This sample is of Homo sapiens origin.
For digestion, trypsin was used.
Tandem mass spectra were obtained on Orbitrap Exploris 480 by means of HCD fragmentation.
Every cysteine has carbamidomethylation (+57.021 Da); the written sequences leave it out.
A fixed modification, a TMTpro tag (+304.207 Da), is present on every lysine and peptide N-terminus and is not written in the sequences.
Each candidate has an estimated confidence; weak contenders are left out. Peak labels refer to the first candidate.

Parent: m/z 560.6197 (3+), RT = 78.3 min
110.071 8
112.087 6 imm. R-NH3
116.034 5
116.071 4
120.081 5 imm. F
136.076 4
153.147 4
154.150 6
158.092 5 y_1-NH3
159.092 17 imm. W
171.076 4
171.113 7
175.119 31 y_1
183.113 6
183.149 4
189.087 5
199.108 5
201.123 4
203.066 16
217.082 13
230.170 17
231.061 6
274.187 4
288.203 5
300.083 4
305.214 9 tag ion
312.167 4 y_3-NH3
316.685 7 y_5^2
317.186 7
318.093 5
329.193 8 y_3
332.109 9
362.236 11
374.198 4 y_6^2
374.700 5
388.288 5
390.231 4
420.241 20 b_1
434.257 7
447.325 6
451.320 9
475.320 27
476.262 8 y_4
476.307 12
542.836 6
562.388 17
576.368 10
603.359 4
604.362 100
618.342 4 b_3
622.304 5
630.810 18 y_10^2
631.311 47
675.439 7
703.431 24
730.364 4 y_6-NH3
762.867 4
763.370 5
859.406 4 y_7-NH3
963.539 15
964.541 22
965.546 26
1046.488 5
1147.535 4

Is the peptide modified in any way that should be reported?
No, none.

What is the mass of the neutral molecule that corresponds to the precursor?
1678.837 Da. Working: subtract the proton mass 1.00728 from the m/z, then multiply by 3.

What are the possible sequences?
DPTWEDRFPGR
Est. probability: 0.99